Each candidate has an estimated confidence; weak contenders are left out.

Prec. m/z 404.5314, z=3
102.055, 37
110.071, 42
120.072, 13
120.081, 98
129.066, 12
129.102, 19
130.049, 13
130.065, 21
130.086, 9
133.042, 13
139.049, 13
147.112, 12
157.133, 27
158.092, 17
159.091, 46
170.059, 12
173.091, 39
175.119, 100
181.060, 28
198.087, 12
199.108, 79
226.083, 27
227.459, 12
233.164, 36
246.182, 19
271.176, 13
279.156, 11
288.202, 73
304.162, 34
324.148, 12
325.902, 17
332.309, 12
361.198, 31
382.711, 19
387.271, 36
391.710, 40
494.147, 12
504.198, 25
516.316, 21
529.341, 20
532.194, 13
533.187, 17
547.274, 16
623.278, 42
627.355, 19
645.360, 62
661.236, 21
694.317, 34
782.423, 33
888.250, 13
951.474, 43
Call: ENWHEEVLR (0.99)
Mods: none
Monoisotopic mass: 1210.5731 Da
Precursor error: -0.6 ppm
Intensity explained: 44%
Bonds covered: 6 of 8
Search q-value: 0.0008
Precursor neutral mass: 1210.572 Da
Residues the ladder does not order: E1-W3
Assigned peaks: a1+ (102.055), imm(H) (110.071), y1-NH3+ (158.092), imm(W) (159.091), y1+ (175.119), b2-H2O+ (226.083), y2-NH3+ (271.176), y2+ (288.202), WH internal (324.148), y6-H2O++ (382.711), y3+ (387.271), y6++ (391.710), y4+ (516.316), y5-H2O+ (627.355), y5+ (645.360), y6+ (782.423), y7-NH3+ (951.474)

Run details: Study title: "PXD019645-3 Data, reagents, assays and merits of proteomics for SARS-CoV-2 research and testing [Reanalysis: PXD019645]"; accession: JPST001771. Conditions of this sample: material: cells. The protein sample was treated with trypsin for digestion. The experiment used Orbitrap Fusion Lumos as its mass spectrometer.